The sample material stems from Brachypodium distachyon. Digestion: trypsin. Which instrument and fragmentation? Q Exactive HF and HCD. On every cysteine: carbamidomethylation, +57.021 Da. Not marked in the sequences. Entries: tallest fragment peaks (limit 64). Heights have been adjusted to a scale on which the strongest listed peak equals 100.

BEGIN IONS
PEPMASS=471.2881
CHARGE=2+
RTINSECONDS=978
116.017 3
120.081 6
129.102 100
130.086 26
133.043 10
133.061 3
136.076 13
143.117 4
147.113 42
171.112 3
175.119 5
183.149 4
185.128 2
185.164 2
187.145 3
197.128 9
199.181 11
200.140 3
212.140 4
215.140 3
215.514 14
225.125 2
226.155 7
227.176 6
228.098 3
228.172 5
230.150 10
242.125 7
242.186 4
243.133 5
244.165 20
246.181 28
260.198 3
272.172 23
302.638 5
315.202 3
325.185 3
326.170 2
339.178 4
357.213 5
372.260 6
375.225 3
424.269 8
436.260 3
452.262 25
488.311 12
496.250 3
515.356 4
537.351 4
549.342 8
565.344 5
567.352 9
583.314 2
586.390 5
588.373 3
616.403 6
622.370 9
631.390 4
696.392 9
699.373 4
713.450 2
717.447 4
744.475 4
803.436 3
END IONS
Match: (-17.03)-QLTKLEVK (almost certain)
Modified residues: cyclisation to pyroglutamate on the N-terminus
Chemical formula: C43H76N10O13
Monoisotopic mass: 940.5593 Da
Backbone bonds with an ion: 6 of 7
Precursor neutral mass: 940.562 Da
Residues whose order the peaks leave open: Q1-L2
Fragment ions:
129.102: y1-H2O
147.113: y1
246.181: y2
130.086: y1-NH3
488.311: y4
696.392: b6
197.128: a2
567.352: b5
549.342: b5-H2O
616.403: y5
357.213: y3-H2O
228.172: y2-H2O
717.447: y6
436.260: b4-H2O
375.225: y3
326.170: b3
225.125: b2